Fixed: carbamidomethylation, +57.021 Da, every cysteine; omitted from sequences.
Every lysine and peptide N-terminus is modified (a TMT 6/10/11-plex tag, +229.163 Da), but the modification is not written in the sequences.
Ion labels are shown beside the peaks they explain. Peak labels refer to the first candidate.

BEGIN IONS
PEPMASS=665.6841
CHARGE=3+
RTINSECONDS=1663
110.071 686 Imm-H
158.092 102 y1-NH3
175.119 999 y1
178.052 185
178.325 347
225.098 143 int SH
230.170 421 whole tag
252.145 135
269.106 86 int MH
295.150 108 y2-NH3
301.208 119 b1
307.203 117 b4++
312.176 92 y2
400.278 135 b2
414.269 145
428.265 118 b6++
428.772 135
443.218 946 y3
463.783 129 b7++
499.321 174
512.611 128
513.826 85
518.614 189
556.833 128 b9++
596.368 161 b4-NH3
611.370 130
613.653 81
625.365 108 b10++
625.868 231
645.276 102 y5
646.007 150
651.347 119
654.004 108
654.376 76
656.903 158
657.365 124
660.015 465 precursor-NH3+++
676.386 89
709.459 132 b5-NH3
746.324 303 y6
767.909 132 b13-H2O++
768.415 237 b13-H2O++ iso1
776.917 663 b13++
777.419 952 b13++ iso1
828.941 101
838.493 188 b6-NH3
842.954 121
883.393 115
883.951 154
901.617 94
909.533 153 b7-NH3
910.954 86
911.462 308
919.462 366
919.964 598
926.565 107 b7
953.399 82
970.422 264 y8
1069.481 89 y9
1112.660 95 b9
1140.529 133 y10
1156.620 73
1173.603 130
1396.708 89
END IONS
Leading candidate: AVGRLEAVSHTSDMHR - 0.99
Elemental formula: C80[13C]4H140N27[15N]O26S
Explained intensity: 63%
Bond coverage: 12 of 15
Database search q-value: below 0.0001
Source protein: Adenylyl cyclase-associated protein 1 (CAP1, Q01518)
Position in protein: 14-29

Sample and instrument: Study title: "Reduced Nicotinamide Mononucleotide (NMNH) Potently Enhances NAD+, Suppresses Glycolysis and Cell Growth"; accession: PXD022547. Origin (species): Homo sapiens. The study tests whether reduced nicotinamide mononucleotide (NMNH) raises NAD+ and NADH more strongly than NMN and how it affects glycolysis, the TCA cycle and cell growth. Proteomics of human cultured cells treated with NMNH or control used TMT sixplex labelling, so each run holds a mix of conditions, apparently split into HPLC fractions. Conditions of this sample: material: cultured cells. Proteins were proteolysed with trypsin. Measured on Orbitrap Fusion Lumos (HCD).